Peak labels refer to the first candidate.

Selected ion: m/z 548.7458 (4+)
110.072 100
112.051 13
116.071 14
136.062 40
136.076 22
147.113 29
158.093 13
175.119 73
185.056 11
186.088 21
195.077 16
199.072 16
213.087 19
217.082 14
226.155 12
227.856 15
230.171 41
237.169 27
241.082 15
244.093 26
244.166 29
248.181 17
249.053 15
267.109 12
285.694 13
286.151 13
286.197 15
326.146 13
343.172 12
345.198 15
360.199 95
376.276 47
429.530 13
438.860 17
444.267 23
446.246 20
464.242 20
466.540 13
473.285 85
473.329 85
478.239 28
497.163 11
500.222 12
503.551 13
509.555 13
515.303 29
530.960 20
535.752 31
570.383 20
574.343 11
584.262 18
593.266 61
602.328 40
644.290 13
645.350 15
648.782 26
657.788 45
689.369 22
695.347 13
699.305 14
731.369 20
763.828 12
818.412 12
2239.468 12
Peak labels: 110.072 Imm-H | 158.093 y1-NH3+ | 175.119 y1+ | 186.088 int(GQ) | 199.072 b2-H2O+ | 217.082 b2+ | 230.171 intact tag | 267.109 int(EH) | 286.151 y2-NH3+ | 343.172 y3-NH3+ | 360.199 y3+ | 438.860 b9+++ | 473.285 y4+ | 478.239 b6++ | 497.163 int(DEHD) | 535.752 b7++ | 574.343 b3+ | 584.262 b8-H2O++ | 593.266 b8++ | 602.328 y5+ | 648.782 b9-H2O++ | 657.788 b9++ | 689.369 b4+ | 731.369 y6+ | 818.412 b5+
Proposed peptide: SEK[TMT6plex]DEHDDEM[Oxidation]EELGQR (99%)
Modified residues: a TMT 6/10/11-plex tag on K3 and oxidation on M10; Formula: C84[13C]4H139N24[15N]O38S; Precursor mass error: +0.1 ppm; Cleavages seen: 13 of 15; Taxon: Drosophila melanogaster; Neutral mass: 2190.954 Da; Residues the ladder does not order: S1-E2, G14-Q15

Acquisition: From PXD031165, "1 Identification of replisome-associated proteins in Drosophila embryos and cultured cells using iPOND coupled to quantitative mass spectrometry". Taxon: Drosophila melanogaster. The sample: extract: iPOND streptavidin pull-down of EdU-labelled nascent chromatin; multiplexed conditions: EdU pulse and thymidine chase replicates. The sample was digested using trypsin. Dissociation method: HCD.